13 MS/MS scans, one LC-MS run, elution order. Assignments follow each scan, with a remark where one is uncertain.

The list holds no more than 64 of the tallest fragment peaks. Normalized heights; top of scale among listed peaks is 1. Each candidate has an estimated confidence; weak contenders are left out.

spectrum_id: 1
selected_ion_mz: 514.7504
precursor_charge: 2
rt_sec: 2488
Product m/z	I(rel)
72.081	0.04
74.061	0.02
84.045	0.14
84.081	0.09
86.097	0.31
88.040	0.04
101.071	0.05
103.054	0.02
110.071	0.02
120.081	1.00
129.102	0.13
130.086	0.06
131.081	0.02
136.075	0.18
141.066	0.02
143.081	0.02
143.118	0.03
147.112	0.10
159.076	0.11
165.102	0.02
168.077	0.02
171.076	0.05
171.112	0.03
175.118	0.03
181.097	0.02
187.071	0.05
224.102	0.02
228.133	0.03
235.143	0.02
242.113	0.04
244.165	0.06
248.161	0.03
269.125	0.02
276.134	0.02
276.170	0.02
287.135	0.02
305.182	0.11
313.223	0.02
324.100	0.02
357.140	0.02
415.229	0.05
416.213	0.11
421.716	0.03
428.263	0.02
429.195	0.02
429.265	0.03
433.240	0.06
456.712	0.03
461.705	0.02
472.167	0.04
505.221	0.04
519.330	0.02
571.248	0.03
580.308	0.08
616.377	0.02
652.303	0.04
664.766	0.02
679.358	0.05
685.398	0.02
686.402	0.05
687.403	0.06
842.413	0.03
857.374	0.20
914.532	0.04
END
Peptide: DAYC[Carbamidomethyl]FKPK - 75%
What each peak is:
- 84.081: imm(K-NH3)
- 88.040: a1
- 120.081: imm(F)
- 129.102: y1-H2O
- 130.086: y1-NH3
- 136.075: imm(Y)
- 147.112: y1
- 159.076: a2
- 187.071: b2
- 244.165: y2
- 276.170: internal FK
- 324.100: internal YC[Carbamidomethyl]
- 421.716: y6²⁺
- 519.330: y4
- 679.358: y5

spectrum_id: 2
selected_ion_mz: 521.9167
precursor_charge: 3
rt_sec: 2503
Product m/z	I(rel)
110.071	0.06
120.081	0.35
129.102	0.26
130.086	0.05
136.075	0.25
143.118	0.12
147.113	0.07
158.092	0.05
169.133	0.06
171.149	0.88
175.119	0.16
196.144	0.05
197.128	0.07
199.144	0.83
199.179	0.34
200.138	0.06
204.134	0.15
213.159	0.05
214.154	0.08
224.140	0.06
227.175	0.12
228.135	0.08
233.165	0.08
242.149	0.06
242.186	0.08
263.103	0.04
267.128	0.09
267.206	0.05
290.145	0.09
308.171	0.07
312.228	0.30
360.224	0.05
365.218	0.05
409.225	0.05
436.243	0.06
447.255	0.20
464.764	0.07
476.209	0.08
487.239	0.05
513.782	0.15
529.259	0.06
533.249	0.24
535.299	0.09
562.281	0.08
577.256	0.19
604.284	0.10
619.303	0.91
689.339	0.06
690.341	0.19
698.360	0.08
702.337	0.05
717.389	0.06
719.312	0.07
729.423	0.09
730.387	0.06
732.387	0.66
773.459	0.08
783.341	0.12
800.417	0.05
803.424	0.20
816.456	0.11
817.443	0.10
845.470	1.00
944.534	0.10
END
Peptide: [Carbamidomethyl]-LHQVYFDAPTC[Carbamidomethyl]R - 50%; else LH[Carbamidomethyl]QVYFDAPTC[Carbamidomethyl]R - 20%
What each peak is for the leading candidate:
- 110.071: imm(H)
- 120.081: imm(F)
- 136.075: imm(Y)
- 143.118: a1
- 158.092: y1-NH3
- 175.119: y1
- 267.128: y4²⁺
- 308.171: b2
- 533.249: y4
- 535.299: b4
- 604.284: y5
- 698.360: b5
- 719.312: y6

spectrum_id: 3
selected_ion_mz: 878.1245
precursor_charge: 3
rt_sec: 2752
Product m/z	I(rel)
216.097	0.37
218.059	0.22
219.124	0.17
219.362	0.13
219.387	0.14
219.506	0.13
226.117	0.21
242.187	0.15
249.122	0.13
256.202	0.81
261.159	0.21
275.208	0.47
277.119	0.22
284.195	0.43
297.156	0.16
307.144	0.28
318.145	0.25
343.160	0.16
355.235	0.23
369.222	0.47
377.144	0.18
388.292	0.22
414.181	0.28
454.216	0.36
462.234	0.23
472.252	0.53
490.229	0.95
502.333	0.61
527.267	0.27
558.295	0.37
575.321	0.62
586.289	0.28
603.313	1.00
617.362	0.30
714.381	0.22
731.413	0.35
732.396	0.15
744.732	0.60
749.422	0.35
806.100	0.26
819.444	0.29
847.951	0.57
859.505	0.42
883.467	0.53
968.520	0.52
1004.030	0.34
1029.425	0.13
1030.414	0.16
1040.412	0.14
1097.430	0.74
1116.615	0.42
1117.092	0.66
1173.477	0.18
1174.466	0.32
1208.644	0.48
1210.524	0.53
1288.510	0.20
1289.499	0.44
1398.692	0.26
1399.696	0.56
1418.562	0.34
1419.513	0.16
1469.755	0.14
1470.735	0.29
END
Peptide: SQPSPQAGLAGPGPAGYSTARPTIPPR as its M+1 isotope - 75%; else SQPSPQ[Deamidated]AGLAGPGPAGYSTARPTIPPR - 15%
What each peak is for the leading candidate:
- 216.097: b2
- 369.222: y3
- 806.100: y25³⁺
- 819.444: y16²⁺
- 847.951: y17²⁺
- 883.467: y18²⁺
- 968.520: y20²⁺
- 1004.030: y21²⁺
- 1116.615: y23²⁺
- 1208.644: y25²⁺

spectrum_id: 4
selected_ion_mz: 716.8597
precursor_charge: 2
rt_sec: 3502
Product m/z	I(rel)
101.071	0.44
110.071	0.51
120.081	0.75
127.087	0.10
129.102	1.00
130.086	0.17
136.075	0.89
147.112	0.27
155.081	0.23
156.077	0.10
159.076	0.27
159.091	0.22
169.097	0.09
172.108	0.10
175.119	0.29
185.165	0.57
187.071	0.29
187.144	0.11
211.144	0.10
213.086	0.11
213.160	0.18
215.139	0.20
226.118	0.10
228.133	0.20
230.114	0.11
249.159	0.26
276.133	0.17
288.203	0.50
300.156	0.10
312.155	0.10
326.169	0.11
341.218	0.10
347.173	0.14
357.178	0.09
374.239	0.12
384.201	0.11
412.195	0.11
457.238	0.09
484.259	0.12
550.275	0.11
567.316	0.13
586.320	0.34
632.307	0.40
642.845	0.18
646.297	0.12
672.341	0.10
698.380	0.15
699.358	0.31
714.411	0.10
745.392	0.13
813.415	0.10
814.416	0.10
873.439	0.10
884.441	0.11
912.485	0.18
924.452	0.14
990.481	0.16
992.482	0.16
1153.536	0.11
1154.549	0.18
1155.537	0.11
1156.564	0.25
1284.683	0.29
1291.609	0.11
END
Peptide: YLGPEQLPDC[Carbamidomethyl]LK - 95%
What each peak is:
- 101.071: imm(Q)
- 129.102: y1-H2O
- 130.086: y1-NH3
- 136.075: imm(Y)
- 147.112: y1
- 249.159: a2
- 550.275: y9²⁺
- 632.307: y5
- 745.392: y6
- 1156.564: y10

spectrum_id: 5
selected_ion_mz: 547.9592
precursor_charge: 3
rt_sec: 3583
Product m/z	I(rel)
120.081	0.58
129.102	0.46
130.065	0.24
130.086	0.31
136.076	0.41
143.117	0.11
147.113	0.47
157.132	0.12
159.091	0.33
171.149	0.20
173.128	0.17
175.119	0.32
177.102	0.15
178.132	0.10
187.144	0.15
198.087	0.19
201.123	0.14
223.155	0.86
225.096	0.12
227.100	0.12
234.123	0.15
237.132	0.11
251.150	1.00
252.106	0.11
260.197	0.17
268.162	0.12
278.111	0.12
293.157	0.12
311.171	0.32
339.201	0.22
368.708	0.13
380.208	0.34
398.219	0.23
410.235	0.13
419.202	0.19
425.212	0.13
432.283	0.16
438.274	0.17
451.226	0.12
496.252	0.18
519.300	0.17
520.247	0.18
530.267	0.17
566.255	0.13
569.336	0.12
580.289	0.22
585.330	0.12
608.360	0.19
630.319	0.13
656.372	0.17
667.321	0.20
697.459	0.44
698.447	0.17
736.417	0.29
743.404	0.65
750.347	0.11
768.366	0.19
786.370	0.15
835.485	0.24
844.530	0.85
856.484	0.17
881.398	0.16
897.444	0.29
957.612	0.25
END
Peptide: QS[Dehydrated]IWTSTISSHLATK - 60%; else QSIWT[Dehydrated]STISSHLATK - 15%; else QSIWTS[Dehydrated]TISSHLATK - 5%
What each peak is for the leading candidate:
- 129.102: y1-H2O
- 130.086: y1-NH3
- 147.113: y1
- 159.091: imm(W)
- 198.087: b2
- 293.157: b3-H2O
- 311.171: b3
- 425.212: internal ISSH
- 432.283: y4
- 569.336: y5
- 580.289: b5-H2O
- 656.372: y6
- 667.321: b6-H2O
- 743.404: y7
- 768.366: b7-H2O
- 786.370: b7
- 856.484: y8

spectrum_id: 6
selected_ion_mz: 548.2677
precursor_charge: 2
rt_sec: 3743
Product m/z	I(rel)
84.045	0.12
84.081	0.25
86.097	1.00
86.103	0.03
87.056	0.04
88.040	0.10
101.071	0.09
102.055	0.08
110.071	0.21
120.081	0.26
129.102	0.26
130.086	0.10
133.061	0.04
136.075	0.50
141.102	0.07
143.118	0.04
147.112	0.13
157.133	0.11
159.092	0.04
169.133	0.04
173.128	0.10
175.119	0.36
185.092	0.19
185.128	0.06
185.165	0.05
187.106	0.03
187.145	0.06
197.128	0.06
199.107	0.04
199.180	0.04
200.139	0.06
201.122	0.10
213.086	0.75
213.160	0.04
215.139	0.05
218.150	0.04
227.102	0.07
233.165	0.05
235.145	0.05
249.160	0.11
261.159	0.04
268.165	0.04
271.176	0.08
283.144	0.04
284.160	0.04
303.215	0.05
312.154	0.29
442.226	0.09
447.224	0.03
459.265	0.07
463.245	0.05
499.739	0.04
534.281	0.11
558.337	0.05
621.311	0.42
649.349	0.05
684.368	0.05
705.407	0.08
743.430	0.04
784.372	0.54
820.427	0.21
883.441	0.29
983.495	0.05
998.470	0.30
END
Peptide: PDVYSAC[Carbamidomethyl]KR - 99%
What each peak is:
- 84.081: imm(K-NH3)
- 88.040: imm(D)
- 136.075: imm(Y)
- 175.119: y1
- 185.092: a2
- 213.086: b2
- 284.160: a3
- 303.215: y2
- 312.154: b3
- 442.226: y7²⁺
- 463.245: y3
- 499.739: y8²⁺
- 534.281: y4
- 621.311: y5
- 784.372: y6
- 883.441: y7
- 998.470: y8

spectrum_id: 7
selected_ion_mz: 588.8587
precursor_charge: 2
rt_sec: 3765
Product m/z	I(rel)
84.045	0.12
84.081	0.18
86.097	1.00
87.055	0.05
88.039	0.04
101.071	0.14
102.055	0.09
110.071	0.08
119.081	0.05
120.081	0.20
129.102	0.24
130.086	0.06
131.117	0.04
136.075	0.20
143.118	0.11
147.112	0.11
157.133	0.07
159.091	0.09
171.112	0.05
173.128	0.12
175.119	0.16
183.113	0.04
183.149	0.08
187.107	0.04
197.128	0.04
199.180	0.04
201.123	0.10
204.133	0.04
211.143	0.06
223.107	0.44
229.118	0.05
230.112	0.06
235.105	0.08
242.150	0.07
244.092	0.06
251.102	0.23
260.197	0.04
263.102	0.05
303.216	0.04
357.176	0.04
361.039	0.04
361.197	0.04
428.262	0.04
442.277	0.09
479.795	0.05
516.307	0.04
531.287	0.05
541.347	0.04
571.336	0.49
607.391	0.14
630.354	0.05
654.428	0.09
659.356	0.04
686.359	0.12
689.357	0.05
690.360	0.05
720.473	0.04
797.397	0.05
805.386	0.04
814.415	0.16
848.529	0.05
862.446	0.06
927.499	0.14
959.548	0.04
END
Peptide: VTQQLPHLLK - 85%
What each peak is:
- 84.045: imm(Q-NH3)
- 84.081: imm(K-NH3)
- 86.097: imm(L/I)
- 101.071: imm(Q)
- 110.071: imm(H)
- 129.102: y1-H2O
- 130.086: y1-NH3
- 147.112: y1
- 173.128: a2
- 183.113: b2-H2O
- 201.123: b2
- 260.197: y2
- 607.391: y5
- 720.473: y6
- 848.529: y7

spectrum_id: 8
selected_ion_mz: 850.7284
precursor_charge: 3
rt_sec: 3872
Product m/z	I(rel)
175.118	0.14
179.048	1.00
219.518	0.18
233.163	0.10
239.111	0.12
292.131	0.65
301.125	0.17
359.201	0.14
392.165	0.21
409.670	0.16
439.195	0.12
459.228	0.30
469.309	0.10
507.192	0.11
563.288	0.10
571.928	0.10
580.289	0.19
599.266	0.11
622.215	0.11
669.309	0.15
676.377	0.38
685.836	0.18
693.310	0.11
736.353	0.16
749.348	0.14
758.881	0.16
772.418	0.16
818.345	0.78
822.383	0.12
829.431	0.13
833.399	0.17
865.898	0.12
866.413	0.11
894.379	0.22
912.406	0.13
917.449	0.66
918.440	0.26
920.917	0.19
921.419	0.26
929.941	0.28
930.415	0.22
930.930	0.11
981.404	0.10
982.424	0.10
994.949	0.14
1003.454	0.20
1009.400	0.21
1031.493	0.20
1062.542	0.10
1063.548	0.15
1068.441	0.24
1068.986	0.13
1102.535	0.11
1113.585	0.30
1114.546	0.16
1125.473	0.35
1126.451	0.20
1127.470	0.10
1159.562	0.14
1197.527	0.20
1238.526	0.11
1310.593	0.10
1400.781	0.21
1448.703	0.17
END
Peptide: FYSKLDQEDALLGSYPVDDGC[Carbamidomethyl]R as its M+2 isotope - 90%
What each peak is:
- 175.118: y1
- 392.165: y3
- 409.670: y7²⁺
- 507.192: y4
- 599.266: b10²⁺
- 622.215: y5
- 736.353: b6-H2O
- 818.345: y7
- 865.898: b15²⁺
- 981.404: y8
- 1003.454: y18-NH3²⁺
- 1068.441: y9
- 1125.473: y10
- 1197.527: b10
- 1238.526: y11
- 1310.593: b11

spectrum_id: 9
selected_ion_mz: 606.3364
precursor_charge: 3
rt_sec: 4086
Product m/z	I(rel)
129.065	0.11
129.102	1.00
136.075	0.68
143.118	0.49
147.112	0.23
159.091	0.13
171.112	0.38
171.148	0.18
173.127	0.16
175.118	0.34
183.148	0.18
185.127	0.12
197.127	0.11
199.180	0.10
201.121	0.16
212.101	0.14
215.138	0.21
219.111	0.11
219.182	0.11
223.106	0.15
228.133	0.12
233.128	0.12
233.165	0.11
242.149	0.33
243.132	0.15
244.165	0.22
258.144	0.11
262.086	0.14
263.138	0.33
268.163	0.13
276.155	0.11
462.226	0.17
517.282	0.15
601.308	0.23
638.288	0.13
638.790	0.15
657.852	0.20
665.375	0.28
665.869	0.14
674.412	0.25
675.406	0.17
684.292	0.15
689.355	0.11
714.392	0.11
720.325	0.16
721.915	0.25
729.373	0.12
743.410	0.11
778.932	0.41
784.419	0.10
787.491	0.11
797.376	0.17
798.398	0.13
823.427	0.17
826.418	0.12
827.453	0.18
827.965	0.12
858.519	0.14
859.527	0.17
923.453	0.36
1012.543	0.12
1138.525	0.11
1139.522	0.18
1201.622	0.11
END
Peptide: GLAFILGAEGIKEQNQK as its M+1 isotope - 90%
What each peak is:
- 129.102: y1-H2O
- 143.118: a2
- 147.112: y1
- 171.112: b2
- 242.149: b3
- 258.144: y2-NH3
- 601.308: y11²⁺
- 657.852: y12²⁺
- 714.392: b14²⁺
- 778.932: y14-H2O²⁺
- 1201.622: y11

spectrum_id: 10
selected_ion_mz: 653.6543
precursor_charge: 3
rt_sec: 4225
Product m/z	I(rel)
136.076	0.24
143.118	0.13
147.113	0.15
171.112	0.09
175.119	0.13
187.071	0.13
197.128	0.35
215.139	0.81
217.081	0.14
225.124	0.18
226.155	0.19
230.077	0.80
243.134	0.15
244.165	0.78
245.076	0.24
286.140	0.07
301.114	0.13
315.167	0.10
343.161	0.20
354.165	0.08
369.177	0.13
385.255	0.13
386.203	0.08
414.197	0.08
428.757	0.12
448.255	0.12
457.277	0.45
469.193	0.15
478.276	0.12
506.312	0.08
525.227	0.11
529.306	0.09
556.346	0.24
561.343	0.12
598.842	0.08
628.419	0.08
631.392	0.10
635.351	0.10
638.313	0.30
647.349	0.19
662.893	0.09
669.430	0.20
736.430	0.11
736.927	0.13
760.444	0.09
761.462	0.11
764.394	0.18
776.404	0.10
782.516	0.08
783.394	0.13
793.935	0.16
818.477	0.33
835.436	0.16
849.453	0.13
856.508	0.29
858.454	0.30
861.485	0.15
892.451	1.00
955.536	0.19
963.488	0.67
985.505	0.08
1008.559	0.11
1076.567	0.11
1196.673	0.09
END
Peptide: DEYYDKHFTEFVPLR - 90%
What each peak is:
- 136.076: imm(Y)
- 175.119: y1
- 217.081: a2
- 245.076: b2
- 385.255: y3
- 631.392: y5
- 760.444: y6
- 776.404: y12²⁺
- 861.485: y7
- 1008.559: y8

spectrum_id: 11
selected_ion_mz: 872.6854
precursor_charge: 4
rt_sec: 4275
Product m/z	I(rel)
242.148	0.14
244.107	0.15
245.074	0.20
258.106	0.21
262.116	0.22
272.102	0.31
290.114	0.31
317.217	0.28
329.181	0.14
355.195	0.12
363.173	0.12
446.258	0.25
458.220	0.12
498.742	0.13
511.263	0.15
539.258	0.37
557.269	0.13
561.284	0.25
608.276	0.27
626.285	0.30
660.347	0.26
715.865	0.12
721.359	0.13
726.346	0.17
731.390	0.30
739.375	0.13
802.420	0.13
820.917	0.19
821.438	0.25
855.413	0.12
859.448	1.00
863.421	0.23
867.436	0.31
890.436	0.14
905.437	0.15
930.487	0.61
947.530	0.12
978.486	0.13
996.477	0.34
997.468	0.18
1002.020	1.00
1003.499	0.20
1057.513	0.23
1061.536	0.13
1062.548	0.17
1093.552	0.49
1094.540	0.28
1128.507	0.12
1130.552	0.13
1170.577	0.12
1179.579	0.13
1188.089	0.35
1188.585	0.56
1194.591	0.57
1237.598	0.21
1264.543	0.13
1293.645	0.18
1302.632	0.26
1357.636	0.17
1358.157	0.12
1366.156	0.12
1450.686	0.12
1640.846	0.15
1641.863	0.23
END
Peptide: W[Oxidation]SGPLSLQEVDEQPQHPLHVTYAGAAVDELGK - 70%
What each peak is:
- 242.148: internal LQ
- 245.074: internal DE
- 258.106: internal QE
- 262.116: a2
- 272.102: b2-H2O
- 290.114: b2
- 317.217: y3
- 329.181: internal SLQ
- 355.195: internal SGPL
- 363.173: internal PQH
- 446.258: y4
- 458.220: internal SLQE
- 539.258: b5-H2O
- 557.269: b5
- 561.284: y5
- 626.285: b6-H2O
- 660.347: y6
- 715.865: y14²⁺
- 731.390: y7
- 739.375: b7-H2O
- 802.420: y8
- 820.917: y16²⁺
- 859.448: y9
- 867.436: b8-H2O
- 930.487: y10
- 996.477: b9-H2O
- 997.468: b9-NH3
- 1002.020: y19²⁺
- 1057.513: y20-NH3²⁺
- 1093.552: y11
- 1130.552: y21²⁺
- 1179.579: y22-NH3²⁺
- 1188.089: y22²⁺
- 1188.585: y22²⁺ isotope
- 1194.591: y12
- 1237.598: y23²⁺
- 1293.645: y13
- 1357.636: b12
- 1366.156: y25²⁺
- 1640.846: y16
- 1641.863: y16 isotope

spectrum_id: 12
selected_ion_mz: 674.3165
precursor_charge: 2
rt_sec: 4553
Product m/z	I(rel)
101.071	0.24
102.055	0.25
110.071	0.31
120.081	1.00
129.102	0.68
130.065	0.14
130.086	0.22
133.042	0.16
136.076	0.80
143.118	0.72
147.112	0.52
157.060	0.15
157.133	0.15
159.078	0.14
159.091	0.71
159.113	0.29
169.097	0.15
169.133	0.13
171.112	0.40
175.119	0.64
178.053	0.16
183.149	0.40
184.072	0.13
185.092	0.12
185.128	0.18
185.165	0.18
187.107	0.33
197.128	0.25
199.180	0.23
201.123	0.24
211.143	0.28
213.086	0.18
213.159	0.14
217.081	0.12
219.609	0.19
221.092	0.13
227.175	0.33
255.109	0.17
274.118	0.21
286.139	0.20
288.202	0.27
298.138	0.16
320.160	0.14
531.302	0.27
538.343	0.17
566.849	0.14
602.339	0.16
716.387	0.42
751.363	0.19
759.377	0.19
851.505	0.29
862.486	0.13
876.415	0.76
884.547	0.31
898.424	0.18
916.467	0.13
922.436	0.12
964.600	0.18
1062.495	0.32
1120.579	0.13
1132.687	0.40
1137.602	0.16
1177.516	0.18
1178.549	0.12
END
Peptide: GLDWC[Carbamidomethyl]NAGWLR - 99%
What each peak is:
- 133.042: imm(C(cam))
- 143.118: a2
- 159.091: imm(W)
- 171.112: b2
- 175.119: y1
- 286.139: b3
- 288.202: y2
- 531.302: y4
- 602.339: y5
- 716.387: y6
- 876.415: y7
- 1062.495: y8
- 1177.516: y9

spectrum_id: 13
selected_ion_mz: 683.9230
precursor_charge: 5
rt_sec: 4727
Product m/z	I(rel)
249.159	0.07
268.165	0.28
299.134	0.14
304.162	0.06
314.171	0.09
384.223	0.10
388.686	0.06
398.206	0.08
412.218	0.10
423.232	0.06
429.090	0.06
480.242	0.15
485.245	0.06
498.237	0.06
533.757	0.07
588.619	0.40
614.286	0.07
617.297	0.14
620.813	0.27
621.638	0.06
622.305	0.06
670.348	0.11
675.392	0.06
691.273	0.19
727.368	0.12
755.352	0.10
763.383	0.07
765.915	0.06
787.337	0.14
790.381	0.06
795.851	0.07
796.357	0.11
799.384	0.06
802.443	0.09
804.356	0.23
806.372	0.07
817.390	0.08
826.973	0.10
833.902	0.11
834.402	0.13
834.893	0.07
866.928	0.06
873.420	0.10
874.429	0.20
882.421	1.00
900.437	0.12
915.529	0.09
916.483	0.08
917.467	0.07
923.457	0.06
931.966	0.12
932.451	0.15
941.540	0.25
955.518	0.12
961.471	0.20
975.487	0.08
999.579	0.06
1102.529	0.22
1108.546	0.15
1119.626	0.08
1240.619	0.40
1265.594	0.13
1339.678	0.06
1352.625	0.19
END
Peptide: SAC[Carbamidomethyl]KEDIPSEKSEEITTGSAWFSFLESHNK as its M+1 isotope - 90%
What each peak is:
- 299.134: y5-NH3²⁺
- 485.245: y4
- 614.286: y5
- 691.273: b6
- 727.368: y6
- 755.352: y13²⁺
- 787.337: b7-NH3
- 795.851: b14²⁺
- 796.357: b14²⁺ isotope
- 804.356: b7
- 874.429: y7
- 961.471: y8
- 1108.546: y9

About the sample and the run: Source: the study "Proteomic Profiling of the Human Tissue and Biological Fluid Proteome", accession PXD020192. The material is from Homo sapiens. Recorded for this sample: material: frontal cortex; clinical group: normal. Peptides were generated by digestion with trypsin. Spectra were recorded on Q Exactive HF using HCD fragmentation.